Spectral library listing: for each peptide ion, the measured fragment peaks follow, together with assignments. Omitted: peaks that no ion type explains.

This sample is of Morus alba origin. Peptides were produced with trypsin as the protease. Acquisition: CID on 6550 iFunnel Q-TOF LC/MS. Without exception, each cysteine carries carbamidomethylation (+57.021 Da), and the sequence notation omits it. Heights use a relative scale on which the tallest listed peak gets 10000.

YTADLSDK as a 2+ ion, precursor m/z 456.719
[
86.095|2361 (imm. L/I)
136.075|7749 (imm. Y)
173.092|835 (int TA)
237.120|6988 (a2)
247.104|1321 (b2-H2O)
262.141|1372 (y2)
265.118|4495 (b2)
447.710|2036 (precursor-H2O++)
462.255|1785 (y4)
577.277|3145 (y5)
648.319|10000 (y6)
749.362|5135 (y7)
]
Reliability: 99%

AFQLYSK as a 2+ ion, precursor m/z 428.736
[
86.096|5841 (imm. L/I)
101.070|3458 (imm. Q)
120.080|10000 (imm. F)
191.116|4467 (a2)
219.114|3766 (b2)
234.145|2142 (y2)
347.171|1463 (b3)
393.211|2818 (y6++)
397.214|4409 (y3)
420.218|2837 (precursor-NH3++)
460.248|2220 (b4)
510.300|3218 (y4)
621.313|1173 (y5-NH3)
638.352|5728 (y5)
785.417|4057 (y6)
]
Reliability: 90%

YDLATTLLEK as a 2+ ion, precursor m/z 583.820
[
86.096|7104 (imm. L/I)
136.073|9351 (imm. Y)
147.112|2803 (y1)
251.100|3215 (a2)
258.141|746 (y2-H2O)
276.156|916 (y2)
279.094|10000 (b2)
352.717|1923 (y6++)
392.182|2854 (b3)
445.205|1345 (b4-H2O)
463.219|2009 (b4)
502.328|907 (y4)
574.808|1908 (precursor-H2O++)
575.300|920 (precursor-NH3++)
603.372|1113 (y5)
704.419|3259 (y6)
775.451|4763 (y7)
888.534|3413 (y8)
1003.560|1682 (y9)
]
Reliability: 99%

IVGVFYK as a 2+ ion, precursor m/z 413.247
[
72.080|999 (imm. V)
84.079|155 (imm. K-NH3)
86.095|7114 (imm. L/I)
120.080|607 (imm. F)
129.100|212 (y1-H2O)
136.074|265 (imm. Y)
147.114|471 (y1)
185.163|9863 (a2)
213.157|3894 (b2)
270.183|262 (b3)
292.162|124 (y2-H2O)
310.175|435 (y2)
369.243|180 (b4)
404.234|113 (precursor-H2O++)
404.739|195 (precursor-NH3++)
457.239|510 (y3)
556.311|155 (y4)
613.332|10000 (y5)
712.404|1481 (y6)
]
Reliability: 99%

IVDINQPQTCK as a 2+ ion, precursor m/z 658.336
[
72.079|4560 (imm. V)
86.096|10000 (imm. L/I)
87.098|1169 (imm. L/I iso1)
185.163|6800 (a2)
213.157|5941 (b2)
328.185|9091 (b3)
408.187|1796 (y3)
487.194|972 (int PQTC)
552.252|1303 (y9++)
555.312|3074 (b5)
601.804|3624 (y10++)
633.297|3450 (y5)
649.320|685 (precursor-H2O++)
649.822|1274 (precursor-NH3++)
683.375|1399 (b6)
761.352|1475 (y6)
875.389|3299 (y7)
988.488|3580 (y8)
1009.519|1415 (b9)
1103.507|4339 (y9)
]
Reliability: 99%